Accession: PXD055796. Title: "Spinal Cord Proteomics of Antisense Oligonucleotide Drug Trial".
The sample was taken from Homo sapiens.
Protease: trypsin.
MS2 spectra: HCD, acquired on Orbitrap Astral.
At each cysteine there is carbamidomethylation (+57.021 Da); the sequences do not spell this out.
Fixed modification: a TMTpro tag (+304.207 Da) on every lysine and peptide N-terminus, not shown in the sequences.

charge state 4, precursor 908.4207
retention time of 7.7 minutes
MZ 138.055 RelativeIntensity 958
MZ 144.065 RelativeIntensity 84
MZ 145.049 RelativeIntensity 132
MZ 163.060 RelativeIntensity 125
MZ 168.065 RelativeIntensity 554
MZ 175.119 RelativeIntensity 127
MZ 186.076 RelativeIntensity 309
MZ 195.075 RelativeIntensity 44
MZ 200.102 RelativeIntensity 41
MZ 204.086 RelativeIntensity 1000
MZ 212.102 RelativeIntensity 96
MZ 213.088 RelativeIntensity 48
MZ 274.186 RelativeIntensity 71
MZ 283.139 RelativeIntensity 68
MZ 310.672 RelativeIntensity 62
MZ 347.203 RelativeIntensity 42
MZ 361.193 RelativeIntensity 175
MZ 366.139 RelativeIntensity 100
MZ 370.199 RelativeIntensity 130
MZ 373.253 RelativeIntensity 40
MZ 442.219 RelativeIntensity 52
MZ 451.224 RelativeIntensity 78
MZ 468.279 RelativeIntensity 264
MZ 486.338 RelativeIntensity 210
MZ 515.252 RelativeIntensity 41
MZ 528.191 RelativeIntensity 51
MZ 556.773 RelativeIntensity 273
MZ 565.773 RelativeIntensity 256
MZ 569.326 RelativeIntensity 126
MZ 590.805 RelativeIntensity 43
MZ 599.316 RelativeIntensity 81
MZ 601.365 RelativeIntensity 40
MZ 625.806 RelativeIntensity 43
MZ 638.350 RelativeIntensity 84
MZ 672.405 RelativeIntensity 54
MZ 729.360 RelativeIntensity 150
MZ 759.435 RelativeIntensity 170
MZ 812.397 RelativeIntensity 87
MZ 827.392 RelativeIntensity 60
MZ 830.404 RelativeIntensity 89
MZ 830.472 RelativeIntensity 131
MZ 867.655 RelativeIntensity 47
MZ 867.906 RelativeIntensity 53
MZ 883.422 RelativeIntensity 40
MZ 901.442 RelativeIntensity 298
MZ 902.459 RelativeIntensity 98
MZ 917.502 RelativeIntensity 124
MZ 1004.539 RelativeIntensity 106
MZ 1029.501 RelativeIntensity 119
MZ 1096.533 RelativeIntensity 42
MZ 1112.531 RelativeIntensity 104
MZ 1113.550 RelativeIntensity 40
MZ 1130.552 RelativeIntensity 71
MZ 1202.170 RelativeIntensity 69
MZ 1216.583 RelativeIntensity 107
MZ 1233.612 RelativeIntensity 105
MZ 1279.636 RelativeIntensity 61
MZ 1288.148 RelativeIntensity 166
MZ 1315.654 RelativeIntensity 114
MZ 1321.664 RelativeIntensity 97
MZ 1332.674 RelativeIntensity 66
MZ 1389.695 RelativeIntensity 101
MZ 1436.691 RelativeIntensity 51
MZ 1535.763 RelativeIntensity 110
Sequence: YTCTAQTIVDN[Glycan:HexNAc2Hex4]SSASADLVVR picked at isotope +1 - 0.90
Monoisotopic mass: 3628.6621 Da
Intensity explained: 71%
Backbone bonds with an ion: 19 of 20
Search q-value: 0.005
Measured neutral mass: 3629.654 Da (M+1 peak)
What each peak is: ox HexNAc fragment = 138.06, ox HexNAc fragment = 144.07, ox HexNAc-2H2O = 168.07, y1 = 175.12, ox HexNAc-H2O = 186.08, internal-AQ = 200.10, ox HexNAc = 204.09, y2 = 274.19, ox HexHexNAc = 366.14, y3 = 373.25, b1 = 468.28, y4 = 486.34, ox Hex2HexNAc = 528.19, b2 = 569.33, y5 = 601.37, y6 = 672.41, b3 = 729.36, y7 = 759.44, b4-H2O = 812.40, b4 = 830.40, y8 = 830.47, Y5++++ = 867.66, Y5++++ 13C = 867.91, b5-H2O = 883.42, b5 = 901.44, y9 = 917.50, y10 = 1004.54, b6 = 1029.50, b7-H2O = 1112.53, b7 = 1130.55, y12-NH3 = 1216.58, y12 = 1233.61, Y0++ = 1288.15, y13-NH3 = 1315.65, y13 = 1332.67, Y1++ = 1389.70